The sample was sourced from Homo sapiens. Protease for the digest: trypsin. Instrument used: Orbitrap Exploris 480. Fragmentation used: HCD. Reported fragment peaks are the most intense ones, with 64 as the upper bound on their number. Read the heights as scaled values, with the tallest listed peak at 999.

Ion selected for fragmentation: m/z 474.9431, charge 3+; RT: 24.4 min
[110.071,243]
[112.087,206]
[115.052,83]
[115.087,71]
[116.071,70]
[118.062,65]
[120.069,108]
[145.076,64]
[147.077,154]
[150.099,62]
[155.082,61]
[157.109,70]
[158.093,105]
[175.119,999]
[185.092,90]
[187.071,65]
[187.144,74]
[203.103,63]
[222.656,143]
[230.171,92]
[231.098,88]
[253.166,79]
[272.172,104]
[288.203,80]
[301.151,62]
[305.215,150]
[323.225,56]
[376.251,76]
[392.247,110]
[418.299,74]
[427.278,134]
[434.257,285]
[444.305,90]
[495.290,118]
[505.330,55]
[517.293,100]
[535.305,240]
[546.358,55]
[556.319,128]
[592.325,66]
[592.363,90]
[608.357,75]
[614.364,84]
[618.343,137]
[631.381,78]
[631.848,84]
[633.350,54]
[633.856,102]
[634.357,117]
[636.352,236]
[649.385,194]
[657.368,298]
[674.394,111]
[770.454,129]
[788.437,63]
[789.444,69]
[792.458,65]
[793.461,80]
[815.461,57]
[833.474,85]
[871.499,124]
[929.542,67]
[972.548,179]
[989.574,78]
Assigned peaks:
  175.119 y1 +R
  444.305 y3 +LR
  222.656 y3++
  674.394 y5 +TE
  989.574 y8 +TTL
  495.290 y8++
  434.257 b1 +(tmtpro)-E
  535.305 b2 +T
  636.352 b3 +T
  157.109 y1-H2O
  158.093 y1-NH3
  427.278 y3-NH3
  556.319 y4-NH3
  657.368 y5-NH3
  770.454 y6-NH3
  871.499 y7-NH3
  972.548 y8-NH3
  517.293 b2-H2O
  618.343 b3-H2O
  608.357 a3
  185.092 int TT-H2O
  203.103 int TT
  231.098 int TE
  112.087 Imm-R-NH3
  305.215 intact tag
Best hit: (tmtpro)-ETTLTELRR
Match confidence: almost certain
Mods: a TMTpro tag on the N-terminus; Elemental formula: C54[13C]7H108N16[15N]2O20; Monoisotopic mass: 1421.8163 Da; Mass error: -6.2 ppm; Matched intensity: 57%; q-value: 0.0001; Species: Homo sapiens; Observed mass: 1421.807 Da; Cleavage: one end was not made by the enzyme